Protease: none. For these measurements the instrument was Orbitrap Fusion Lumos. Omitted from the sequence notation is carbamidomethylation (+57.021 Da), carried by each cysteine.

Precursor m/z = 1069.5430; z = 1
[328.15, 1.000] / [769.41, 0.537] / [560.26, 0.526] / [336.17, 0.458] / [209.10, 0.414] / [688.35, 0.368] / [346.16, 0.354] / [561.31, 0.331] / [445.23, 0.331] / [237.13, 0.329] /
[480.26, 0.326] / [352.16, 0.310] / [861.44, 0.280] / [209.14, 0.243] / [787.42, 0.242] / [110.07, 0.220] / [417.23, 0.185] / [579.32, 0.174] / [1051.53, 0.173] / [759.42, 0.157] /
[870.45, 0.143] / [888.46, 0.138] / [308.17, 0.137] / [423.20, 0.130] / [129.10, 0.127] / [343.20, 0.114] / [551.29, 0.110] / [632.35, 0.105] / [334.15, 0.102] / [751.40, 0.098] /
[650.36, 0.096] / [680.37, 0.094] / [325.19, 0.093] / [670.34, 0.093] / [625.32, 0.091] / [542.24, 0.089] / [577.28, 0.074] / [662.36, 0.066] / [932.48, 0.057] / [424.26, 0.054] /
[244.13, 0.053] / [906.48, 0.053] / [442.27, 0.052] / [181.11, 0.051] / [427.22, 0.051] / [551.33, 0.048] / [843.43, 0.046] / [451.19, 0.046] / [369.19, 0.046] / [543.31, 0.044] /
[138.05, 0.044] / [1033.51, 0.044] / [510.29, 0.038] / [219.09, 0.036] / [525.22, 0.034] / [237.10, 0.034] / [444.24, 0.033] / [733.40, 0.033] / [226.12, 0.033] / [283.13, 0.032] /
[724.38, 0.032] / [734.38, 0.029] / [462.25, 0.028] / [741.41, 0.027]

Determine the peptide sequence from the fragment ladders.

With m/z 1069.5430 and charge 1+, the precursor has a neutral mass of 1068.536 Da.

The y-ion series, read from the C-terminus, with a start of 19.018 (water plus a proton):
y2 283.13: +264.11 = possibly T + Y
y4 510.29: +227.16 = possibly K + V
y5 625.32: +115.03 = D
y6 724.38: +99.06 = V
y7 861.44: +137.06 = H
y8 932.48: +71.04 = A
Delta mass, final y ion to intact peptide (MH+): 137.06 = H

From the N-terminus, the b series, with one proton (1.007) as its origin:
b2 209.10: +208.09 = possibly A + H
b3 346.16: +137.06 = H
b4 445.23: +99.07 = V
b5 560.26: +115.03 = D
b6 688.35: +128.09 = K
b7 787.42: +99.07 = V
b8 888.46: +101.04 = T
The gap from the last b ion to the whole peptide (MH+, less water) is 163.07, which corresponds to Y

The matched peptide is HAHVDKVTY, calculated mass 1068.535 Da.

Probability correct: 0.99
Annotated peaks: 283.13 (y2), 510.29 (y4), 625.32 (y5), 724.38 (y6), 861.44 (y7), 932.48 (y8), 209.10 (b2), 346.16 (b3), 445.23 (b4), 560.26 (b5), 688.35 (b6), 787.42 (b7), 888.46 (b8), 843.43 (y7-H2O), 427.22 (b4-H2O), 542.24 (b5-H2O), 670.34 (b6-H2O), 769.41 (b7-H2O), 870.45 (b8-H2O), 181.11 (a2), 417.23 (a4), 759.42 (a7), 1051.53 (prec-H2O), 209.14 (internal HV-CO), 237.13 (internal HV), 244.13 (internal DK), 308.17 (internal AHV), 343.20 (internal VDK), 352.16 (internal HVD), 423.20 (internal AHVD), 442.27 (internal VDKV), 444.24 (internal DKVT), 480.26 (internal HVDK), 110.07 (Imm-H)